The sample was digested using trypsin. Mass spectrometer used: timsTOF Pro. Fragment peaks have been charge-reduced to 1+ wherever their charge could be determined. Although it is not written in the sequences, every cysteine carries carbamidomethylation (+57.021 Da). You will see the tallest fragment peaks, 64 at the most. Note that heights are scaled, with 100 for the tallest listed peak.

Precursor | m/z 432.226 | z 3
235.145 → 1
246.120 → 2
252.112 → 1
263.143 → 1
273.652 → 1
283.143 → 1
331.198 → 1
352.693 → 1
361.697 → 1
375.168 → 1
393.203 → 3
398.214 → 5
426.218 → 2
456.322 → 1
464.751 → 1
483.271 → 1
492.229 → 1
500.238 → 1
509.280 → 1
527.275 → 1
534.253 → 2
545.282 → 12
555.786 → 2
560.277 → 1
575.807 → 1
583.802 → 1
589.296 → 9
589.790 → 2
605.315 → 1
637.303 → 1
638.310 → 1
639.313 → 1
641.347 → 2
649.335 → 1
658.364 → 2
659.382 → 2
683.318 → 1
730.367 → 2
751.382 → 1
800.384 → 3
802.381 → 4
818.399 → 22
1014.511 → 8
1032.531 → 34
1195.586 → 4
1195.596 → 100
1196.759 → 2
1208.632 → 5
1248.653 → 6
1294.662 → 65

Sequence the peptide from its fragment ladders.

In neutral form, the 3+ precursor at m/z 432.226 has a mass of 1293.656 Da.

For the y series, read from the C-terminus and start from water plus a proton (19.018):
y(n) 398.214: +379.196 = an unresolved gap
y(n) 545.282: +147.068 = F
y(n) 658.364: +113.082 = L/I
y(n) 818.399: +160.035 = C(+57.02)
y(n) 1032.531: +214.132 = a gap that may be L/I + T (this step gives no order)
y(n) 1195.596: +163.065 = Y
Spacing between the final y ion and MH+: 99.07 = V

b ladder, starting at 1.007 for a proton, read from the N-terminus:
b2 263.143: +262.136 = a gap that may be V + Y (this step gives no order)
b(n) 637.303: +374.160 = an unresolved gap

What the steps support is VY[gap 214.132]CLF[gap 379.196]; they leave the rest open. I and L are not distinguished.

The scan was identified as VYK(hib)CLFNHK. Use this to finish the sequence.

214.132 = K(hib) (calculated 214.132)
379.196 = NHK (calculated 379.197)
Calculated mass 1293.654 Da; observed 1293.656 Da.

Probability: 90%
Peak annotations:
235.145  a2
263.143  b2
375.168  internal-K(hib)C
398.214  y3
426.218  precursor-H2O+++
527.275  y4-H2O
545.282  y4
589.790  y8-NH3++
637.303  b4
641.347  y5-NH3
658.364  y5
818.399  y6
1032.531  y7
1195.596  y8
1294.662  precursor